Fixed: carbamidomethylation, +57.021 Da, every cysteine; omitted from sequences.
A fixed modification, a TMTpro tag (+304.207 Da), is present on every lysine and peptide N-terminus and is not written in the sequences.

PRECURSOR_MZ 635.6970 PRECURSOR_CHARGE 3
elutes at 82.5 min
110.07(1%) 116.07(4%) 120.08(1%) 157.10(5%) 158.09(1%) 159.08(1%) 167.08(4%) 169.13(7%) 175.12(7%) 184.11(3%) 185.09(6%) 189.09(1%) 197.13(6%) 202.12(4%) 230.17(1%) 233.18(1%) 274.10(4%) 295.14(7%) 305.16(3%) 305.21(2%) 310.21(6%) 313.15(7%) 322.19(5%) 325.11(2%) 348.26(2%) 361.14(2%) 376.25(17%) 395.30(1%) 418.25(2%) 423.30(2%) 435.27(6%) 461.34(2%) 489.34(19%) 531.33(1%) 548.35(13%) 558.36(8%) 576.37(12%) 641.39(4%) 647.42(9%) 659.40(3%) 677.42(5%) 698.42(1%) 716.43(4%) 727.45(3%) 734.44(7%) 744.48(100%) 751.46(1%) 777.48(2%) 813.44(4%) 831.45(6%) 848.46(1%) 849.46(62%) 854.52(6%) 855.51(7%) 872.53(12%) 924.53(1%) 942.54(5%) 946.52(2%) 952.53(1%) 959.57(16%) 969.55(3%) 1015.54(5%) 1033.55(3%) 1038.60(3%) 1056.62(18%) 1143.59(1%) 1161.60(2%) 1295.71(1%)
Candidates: {"ALSTGDPSQPVLLFR": "near certain, 99%"}
Modifications: only the fixed ones; Molecular formula: C80[13C]7H142N20[15N]2O25; Calculated mass: 1904.0692 Da; Error: -0.0 ppm; Matched intensity: 91%; Cleavages seen: 14 of 14; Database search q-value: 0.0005; Taxon: Rattus norvegicus; Order not shown by the fragments: none
Assignments:
120.08 → immonium F
157.10 → PS-CO internal
158.09 → y1-NH3
159.08 → TG internal
167.08 → PS-H2O internal
169.13 → PV-CO internal
175.12 → y1
185.09 → PS internal
189.09 → ST internal
197.13 → PV internal
274.10 → TGD internal
295.14 → PSQ-H2O internal
305.16 → y2-NH3
305.21 → tag ion
310.21 → PVL internal
313.15 → PSQ internal
322.19 → y2
348.26 → a1
361.14 → STGD internal
376.25 → b1
418.25 → y3-NH3
423.30 → PVLL internal
435.27 → y3
461.34 → a2
489.34 → b2
531.33 → y4-NH3
548.35 → y4
558.36 → b3-H2O
576.37 → b3
647.42 → y5
659.40 → b4-H2O
677.42 → b4
716.43 → b5-H2O
727.45 → y6-NH3
734.44 → b5
744.48 → y6
831.45 → b6-H2O
849.46 → b6
855.51 → y7-NH3
872.53 → y7
942.54 → y8-NH3
946.52 → b7
959.57 → y8
1015.54 → b8-H2O
1033.55 → b8
1038.60 → y9-H2O
1056.62 → y9
1143.59 → b9-H2O
1161.60 → b9

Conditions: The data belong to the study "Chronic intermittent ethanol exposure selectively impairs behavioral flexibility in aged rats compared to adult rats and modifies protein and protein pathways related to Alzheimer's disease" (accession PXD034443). Sample source (organism): Rattus norvegicus. The protease used was trypsin. The mass spectrometer was Q Exactive HF.